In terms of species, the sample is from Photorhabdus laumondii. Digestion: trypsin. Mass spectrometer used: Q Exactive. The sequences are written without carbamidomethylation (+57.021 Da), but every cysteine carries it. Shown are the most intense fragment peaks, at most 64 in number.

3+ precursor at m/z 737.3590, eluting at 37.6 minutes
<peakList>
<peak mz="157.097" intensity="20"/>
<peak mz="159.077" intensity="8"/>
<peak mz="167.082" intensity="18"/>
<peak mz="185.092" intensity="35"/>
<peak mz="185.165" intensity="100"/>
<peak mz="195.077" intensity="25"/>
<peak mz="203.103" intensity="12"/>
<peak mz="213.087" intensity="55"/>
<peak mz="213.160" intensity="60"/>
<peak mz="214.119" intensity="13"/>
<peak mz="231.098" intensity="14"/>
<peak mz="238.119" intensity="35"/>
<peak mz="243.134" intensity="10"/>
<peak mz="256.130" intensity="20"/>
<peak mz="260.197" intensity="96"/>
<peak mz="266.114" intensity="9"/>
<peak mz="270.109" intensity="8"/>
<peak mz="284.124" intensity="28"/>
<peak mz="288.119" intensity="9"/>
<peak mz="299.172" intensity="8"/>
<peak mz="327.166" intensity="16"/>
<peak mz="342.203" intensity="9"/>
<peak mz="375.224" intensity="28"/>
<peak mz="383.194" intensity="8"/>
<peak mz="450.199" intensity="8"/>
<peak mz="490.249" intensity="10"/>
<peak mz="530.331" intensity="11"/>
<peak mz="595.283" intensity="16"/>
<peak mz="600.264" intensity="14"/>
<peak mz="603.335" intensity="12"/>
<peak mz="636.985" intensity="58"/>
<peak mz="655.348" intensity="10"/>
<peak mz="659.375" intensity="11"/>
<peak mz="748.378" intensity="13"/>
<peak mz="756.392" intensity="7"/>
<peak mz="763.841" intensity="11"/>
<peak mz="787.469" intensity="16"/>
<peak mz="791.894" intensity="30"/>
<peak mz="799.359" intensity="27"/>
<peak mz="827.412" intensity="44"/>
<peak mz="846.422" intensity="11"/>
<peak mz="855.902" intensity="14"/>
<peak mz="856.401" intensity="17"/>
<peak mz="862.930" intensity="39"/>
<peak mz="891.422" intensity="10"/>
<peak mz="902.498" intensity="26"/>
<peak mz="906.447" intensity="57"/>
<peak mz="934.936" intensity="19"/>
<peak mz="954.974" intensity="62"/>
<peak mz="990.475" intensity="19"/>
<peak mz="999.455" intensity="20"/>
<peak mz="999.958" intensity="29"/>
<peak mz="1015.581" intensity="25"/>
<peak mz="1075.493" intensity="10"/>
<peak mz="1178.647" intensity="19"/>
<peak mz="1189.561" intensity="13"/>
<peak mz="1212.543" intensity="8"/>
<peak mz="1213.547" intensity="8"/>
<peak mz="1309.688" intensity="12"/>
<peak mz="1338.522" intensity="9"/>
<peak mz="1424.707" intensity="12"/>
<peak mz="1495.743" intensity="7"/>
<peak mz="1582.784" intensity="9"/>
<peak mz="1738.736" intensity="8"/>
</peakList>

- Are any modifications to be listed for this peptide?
  Modifications to report: none.

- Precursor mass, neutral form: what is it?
  It comes to 2209.055 Da, via (m/z − 1.00728) × 3.

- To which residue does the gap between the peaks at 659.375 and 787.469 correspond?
  Peak-to-peak difference 128.094; matches lysine (K), residue mass 128.095.

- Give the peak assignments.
  y2 +IK: 260.20
y5 +GNV: 530.33
y6 +E: 659.38
y7 +K: 787.47
y8 +D: 902.50
y9 +L: 1015.58
y10 +Y: 1178.65
y11 +M: 1309.69
y11++: 655.35
y12 +D: 1424.71
y13 +A: 1495.74
y13++: 748.38
y14 +S: 1582.78
y14++: 791.89
y15++ +A: 827.41
y16++ +A: 862.93
y17++ +S: 906.45
y18++ +P: 954.97
y18+++: 636.99
b2 +ET: 231.10
b2-H2O: 213.09
b3-H2O: 284.12
a2: 203.10
internal PS-CO: 157.10
internal SA: 159.08
internal PS-H2O: 167.08
internal PS: 185.09
internal NV: 214.12
internal APS-H2O: 238.12
internal APS: 256.13
internal APSA: 327.17

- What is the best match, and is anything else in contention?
  ETAPSAASADMYLDKEGNVIK
Probability: 99%
Looks chimeric with: VLESAIANAEHNDGADIDDLK (3+, m/z 737.36): b2 213.16, b3 342.20, y3 375.22, y4 490.25, y5 603.34, y8 846.42, y10 1075.49, y11 1212.54